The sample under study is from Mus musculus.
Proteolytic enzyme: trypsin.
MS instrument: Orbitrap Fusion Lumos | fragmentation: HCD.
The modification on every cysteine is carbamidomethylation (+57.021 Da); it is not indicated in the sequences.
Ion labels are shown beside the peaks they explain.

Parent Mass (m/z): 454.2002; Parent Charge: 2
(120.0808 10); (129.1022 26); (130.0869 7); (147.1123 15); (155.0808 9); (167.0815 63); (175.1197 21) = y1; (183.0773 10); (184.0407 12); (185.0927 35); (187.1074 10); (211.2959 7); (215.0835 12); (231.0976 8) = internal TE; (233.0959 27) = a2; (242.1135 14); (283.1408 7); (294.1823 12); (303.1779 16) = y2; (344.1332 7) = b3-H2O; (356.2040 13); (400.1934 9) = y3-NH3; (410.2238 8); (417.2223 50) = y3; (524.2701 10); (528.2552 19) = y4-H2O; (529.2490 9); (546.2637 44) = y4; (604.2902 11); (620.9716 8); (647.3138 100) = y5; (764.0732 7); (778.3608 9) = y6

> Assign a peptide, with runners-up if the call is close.
EMTENQR, firm, 99%

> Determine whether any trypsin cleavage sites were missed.
No missed cleavages.

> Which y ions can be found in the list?
y1, y2, y3, y4, y5 and y6.